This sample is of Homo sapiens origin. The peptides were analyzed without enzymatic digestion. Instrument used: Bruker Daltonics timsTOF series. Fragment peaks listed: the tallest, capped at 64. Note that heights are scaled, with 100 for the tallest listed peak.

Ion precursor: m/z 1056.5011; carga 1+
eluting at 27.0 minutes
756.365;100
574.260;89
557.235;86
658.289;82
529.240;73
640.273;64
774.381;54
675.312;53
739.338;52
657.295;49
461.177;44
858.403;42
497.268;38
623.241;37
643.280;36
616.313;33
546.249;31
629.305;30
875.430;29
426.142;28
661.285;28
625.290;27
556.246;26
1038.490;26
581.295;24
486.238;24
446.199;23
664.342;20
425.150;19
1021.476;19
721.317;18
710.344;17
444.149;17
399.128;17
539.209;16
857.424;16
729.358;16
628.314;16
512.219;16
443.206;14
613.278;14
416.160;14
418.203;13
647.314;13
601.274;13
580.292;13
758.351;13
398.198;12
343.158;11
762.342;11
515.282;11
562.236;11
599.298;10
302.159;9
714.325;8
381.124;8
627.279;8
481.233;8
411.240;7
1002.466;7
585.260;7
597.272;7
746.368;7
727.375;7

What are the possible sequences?
QMSNITVTY (prob. 0.99)

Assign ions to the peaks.
756.37: b7-H2O
574.26: b5
557.24: b5-NH3
658.29: b6-NH3
774.38: b7
675.31: b6
657.30: b6-H2O
461.18: b4
858.40: b8-NH3
875.43: b8
556.25: b5-H2O
1038.49: precursor-H2O
446.20: internal-MSNI
444.15: b4-NH3
857.42: b8-H2O
647.31: a6